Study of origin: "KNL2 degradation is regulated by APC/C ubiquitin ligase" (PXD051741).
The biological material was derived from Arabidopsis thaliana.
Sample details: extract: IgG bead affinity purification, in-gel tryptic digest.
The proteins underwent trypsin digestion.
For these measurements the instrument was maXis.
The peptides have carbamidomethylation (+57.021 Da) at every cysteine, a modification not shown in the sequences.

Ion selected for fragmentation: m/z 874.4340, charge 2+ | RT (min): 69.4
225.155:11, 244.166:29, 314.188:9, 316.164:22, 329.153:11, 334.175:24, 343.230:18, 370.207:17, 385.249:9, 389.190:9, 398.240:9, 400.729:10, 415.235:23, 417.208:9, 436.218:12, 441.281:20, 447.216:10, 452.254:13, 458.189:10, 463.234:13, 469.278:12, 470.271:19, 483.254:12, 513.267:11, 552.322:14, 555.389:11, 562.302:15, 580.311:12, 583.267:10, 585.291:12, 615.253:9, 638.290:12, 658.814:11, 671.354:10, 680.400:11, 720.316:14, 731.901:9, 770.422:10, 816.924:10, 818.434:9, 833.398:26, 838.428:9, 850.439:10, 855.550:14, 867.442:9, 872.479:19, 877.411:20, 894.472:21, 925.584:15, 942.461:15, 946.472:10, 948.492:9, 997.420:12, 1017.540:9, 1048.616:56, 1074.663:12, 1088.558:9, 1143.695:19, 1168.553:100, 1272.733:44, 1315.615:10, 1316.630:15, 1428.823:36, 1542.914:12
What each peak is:
942.461	y(8)
1168.553	y(10) +PE
1315.615	y(11) +F
334.175	b(3) +FVS
580.311	b(5) +VF
316.164	b(3)-H2O
415.235	b(4)-H2O
562.302	b(5)-H2O
946.472	b(9)-H2O
1316.630	y(11) isotope
Plausible peptides:
- FVSVFPETGFEDVFK | 90%
Calculated mass: 1746.8505 Da
Precursor mass error: +1.7 ppm
Explained intensity: 24%
Bonds covered: 4 of 14
Stretches of unproven order: F1-S3, P6-E7, T8-K15